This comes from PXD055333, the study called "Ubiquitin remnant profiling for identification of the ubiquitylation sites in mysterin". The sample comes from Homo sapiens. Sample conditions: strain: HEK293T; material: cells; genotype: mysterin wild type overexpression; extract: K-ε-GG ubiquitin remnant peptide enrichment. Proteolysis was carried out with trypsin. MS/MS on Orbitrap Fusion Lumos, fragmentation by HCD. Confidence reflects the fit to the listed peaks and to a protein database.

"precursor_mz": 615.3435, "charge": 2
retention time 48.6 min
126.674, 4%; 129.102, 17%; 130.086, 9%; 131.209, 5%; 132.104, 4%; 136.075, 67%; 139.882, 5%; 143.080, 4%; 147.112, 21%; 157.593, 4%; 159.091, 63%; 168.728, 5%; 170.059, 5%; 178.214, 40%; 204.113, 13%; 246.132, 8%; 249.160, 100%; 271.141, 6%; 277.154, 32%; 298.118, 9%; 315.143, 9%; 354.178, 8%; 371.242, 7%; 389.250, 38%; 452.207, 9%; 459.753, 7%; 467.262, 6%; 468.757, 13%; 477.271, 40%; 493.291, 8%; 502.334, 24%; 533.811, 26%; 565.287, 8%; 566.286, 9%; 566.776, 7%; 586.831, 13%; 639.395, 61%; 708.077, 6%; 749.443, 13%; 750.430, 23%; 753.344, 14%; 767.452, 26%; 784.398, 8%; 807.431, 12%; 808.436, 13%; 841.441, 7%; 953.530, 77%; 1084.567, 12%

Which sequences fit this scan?
YLWQHLK[GG]K (prob. 99%)

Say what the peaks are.
y1-18 at 129.102; y1-17 at 130.086; imm(Y) at 136.075; y1 at 147.112; imm(W) at 159.091; a2 at 249.160; b2 at 277.154; int. WQ at 315.143; y2-18 at 371.242; y2 at 389.250; int. WQH at 452.207; y6-17^2 at 468.757; y6^2 at 477.271; int. HLK[GG] at 493.291; y3 at 502.334; y7^2 at 533.811; int. LWQH at 565.287; y4 at 639.395; y5-17 at 750.430; y5 at 767.452; b6 at 841.441; y6 at 953.530

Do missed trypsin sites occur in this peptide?
None.

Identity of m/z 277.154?
m/z 277.154 corresponds to b2, i.e. the first 2 residues (YL), charge 1+.

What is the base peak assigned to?
m/z: 249.160 | Ion: a2 | Description: the first 2 residues (YL), charge 1+, minus CO

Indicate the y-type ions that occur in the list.
y1, y2, y3, y4, y5, y6 and y7.